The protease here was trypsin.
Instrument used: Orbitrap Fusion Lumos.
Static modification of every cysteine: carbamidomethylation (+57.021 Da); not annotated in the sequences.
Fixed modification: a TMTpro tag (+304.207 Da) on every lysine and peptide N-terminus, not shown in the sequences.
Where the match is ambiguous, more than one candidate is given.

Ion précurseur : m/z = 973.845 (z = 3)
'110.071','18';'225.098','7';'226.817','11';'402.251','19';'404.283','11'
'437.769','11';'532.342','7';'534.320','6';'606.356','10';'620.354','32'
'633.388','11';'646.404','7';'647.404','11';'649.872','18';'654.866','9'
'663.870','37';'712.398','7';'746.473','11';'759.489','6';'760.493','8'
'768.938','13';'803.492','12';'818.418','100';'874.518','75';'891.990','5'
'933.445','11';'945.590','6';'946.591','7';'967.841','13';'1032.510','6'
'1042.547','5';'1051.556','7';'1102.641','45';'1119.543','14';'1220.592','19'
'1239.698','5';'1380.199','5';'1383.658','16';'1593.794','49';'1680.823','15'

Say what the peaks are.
{"y7": 818.418, "y8": 933.445, "y9": 1032.510, "y10": 1119.543, "y11": 1220.592, "y12": 1383.658, "y14": 1593.794, "y15": 1680.823, "b1": 404.283, "b2": 532.342, "b3": 633.388, "b4": 746.473, "b5": 803.492, "b8": 1102.641, "b9": 1239.698, "b9^2+": 620.354, "b10^2+": 663.870, "b11^2+": 712.398, "b12^2+": 768.938, "b17^2+": 1051.556, "b10-H2O^2+": 654.866, "b14-H2O^2+": 891.990, "b17-H2O^2+": 1042.547, "p-H2O^3+": 967.841, "internal HS": 225.098, "H immonium": 110.071}

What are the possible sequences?
VQTLGAVEHSPLYTSVDPLQSMSR
Estimated confidence: 99%

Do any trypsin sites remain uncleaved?
There are none.

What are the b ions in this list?
b1, b2, b3, b4, b5, b8, b9, b10, b11, b12 and b17.

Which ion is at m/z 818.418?
The ion y7 accounts for m/z 818.418: the last 7 residues (PLQSMSR), charge 1+.